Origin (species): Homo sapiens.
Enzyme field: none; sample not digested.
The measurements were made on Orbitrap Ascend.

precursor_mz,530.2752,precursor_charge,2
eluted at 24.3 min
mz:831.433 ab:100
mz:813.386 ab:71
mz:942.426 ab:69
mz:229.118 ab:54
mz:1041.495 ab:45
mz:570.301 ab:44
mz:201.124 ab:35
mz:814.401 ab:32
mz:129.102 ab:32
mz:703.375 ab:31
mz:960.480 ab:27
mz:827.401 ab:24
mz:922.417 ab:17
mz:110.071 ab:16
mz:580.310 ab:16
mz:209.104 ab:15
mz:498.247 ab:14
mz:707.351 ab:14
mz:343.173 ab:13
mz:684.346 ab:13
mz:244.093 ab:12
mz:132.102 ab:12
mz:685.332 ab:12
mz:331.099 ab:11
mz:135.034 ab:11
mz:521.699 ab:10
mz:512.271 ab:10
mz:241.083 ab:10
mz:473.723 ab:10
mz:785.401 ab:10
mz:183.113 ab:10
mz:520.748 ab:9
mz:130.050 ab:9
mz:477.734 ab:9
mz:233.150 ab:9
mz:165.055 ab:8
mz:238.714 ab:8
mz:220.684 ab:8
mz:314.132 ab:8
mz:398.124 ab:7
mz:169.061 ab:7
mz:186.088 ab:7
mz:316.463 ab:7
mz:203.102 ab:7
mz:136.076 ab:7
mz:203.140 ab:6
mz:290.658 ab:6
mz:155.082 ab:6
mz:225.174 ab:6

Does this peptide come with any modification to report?
The answer is no.

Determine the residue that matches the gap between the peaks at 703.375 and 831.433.
The step is 128.058; glutamine (Q) has residue mass 128.059 and matches it.

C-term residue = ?
Residue: leucine or isoleucine (L/I).

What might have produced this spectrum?
1. VEQGREQTL, probability 99%

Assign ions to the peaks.
y1	132.10
y2	233.15
y6	703.38
y7	831.43
y8	960.48
b2	229.12
b5	570.30
b7	827.40
y7-NH3	814.40
a2	201.12
int(GRE)	343.17

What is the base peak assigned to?
The signal at m/z 831.433 corresponds to y7, namely the last 7 residues (QGREQTL), charge 1+.

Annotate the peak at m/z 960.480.
The signal at m/z 960.480 corresponds to y8, namely the last 8 residues (EQGREQTL), charge 1+.